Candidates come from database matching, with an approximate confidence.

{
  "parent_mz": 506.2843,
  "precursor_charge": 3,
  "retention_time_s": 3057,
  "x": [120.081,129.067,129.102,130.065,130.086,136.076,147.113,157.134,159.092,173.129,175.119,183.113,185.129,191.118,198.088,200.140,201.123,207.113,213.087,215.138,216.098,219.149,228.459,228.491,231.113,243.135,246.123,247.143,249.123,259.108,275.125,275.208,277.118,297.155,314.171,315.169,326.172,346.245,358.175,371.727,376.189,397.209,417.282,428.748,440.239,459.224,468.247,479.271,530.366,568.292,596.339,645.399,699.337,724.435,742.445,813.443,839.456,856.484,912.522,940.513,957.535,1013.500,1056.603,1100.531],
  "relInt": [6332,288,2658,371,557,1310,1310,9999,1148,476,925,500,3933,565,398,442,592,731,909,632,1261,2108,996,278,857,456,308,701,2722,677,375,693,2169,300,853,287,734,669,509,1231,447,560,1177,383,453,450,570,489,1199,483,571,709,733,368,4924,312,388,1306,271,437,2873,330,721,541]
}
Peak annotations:
* 120.081 = Imm-F
* 129.102 = y1-H2O
* 130.086 = y1-NH3
* 147.113 = y1
* 157.134 = a2
* 173.129 = internal VT-CO
* 183.113 = internal VT-H2O
* 185.129 = b2
* 198.088 = internal TN-H2O
* 200.140 = internal AK
* 201.123 = internal VT
* 213.087 = internal PD
* 215.138 = internal LE-CO
* 216.098 = internal TN
* 219.149 = internal FV-CO
* 243.135 = internal LE
* 247.143 = internal FV
* 249.123 = internal EF-CO
* 259.108 = internal EF-H2O
* 275.208 = y2
* 277.118 = internal EF
* 314.171 = b3
* 326.172 = internal PDI
* 346.245 = y3
* 358.175 = internal EFV-H2O
* 371.727 = y7(2+)
* 376.189 = internal EFV
* 397.209 = internal PDIA
* 417.282 = y4
* 428.748 = y8(2+)
* 468.247 = internal PDIAA
* 479.271 = y9(2+)
* 530.366 = y5
* 596.339 = internal PDIAAK
* 645.399 = y6
* 724.435 = y7-H2O
* 742.445 = y7
* 839.456 = y8-NH3
* 856.484 = y8
* 940.513 = y9-NH3
* 957.535 = y9
* 1056.603 = y10
Peptide candidates:
1. ALEFVTNPDIAAKK (confidence 0.99)
Formula: C69H113N17O21 | Precursor mass error: +0.9 ppm | Backbone bonds with an ion: 12 of 13 | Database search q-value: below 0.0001 | Source protein: Small subunit processome component 20 homolog (UTP20, O75691) | Location: 2732-2745 | Organism: Homo sapiens | Observed mass: 1515.831 Da

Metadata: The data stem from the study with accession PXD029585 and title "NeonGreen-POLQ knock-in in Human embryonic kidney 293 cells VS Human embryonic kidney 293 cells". Species sampled: Homo sapiens. The protein sample was treated with trypsin for digestion. Which instrument and fragmentation? Orbitrap Exploris 480 and HCD.